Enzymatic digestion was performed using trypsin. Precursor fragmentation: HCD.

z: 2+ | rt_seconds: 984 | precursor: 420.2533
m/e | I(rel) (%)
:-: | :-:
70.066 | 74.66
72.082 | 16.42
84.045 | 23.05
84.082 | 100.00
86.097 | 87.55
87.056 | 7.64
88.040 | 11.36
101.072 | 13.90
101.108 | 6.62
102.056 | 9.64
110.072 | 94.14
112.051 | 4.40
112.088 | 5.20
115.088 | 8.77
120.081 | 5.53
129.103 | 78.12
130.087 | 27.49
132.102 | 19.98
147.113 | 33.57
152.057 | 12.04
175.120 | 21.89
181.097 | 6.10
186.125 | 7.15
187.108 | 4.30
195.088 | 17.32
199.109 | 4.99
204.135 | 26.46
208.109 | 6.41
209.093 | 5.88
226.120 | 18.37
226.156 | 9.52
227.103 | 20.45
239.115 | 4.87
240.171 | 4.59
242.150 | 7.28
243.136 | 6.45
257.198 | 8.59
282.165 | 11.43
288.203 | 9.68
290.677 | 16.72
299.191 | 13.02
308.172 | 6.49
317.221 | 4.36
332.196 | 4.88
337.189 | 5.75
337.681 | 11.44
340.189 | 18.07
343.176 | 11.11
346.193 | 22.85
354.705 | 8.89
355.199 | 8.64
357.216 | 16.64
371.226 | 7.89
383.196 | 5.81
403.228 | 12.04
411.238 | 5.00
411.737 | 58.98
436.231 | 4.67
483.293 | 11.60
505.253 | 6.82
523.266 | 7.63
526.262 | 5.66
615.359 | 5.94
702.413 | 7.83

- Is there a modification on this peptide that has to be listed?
  No modifications to list.

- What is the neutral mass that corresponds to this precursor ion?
  (m/z − 1.00728) × 2 = 838.492 Da.

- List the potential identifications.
  1. KKPEPQL [0.90]

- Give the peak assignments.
  K-17 immonium: 84.082
L/I immonium: 86.097
P immonium: 70.066
parent-17^2+: 411.737
E-18 immonium: 84.045
b6-17^2+: 346.193
y1: 132.102
y3-17: 340.189
b5^2+: 290.677
y3: 357.216
Q immonium: 101.072
b4: 483.293
b5-17^2+: 282.165
E immonium: 102.056
b6^2+: 354.705
int KPE: 355.199
b2: 257.198
b4^2+: 242.150
a1: 101.108
y2-17: 243.136
int KPE-18: 337.189
b2-17: 240.171

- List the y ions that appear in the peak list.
  y1 and y3.

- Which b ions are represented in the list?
  b2, b4, b5 and b6.

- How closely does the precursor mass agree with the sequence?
  Theoretical m/z 420.2529; mass error +0.9 ppm.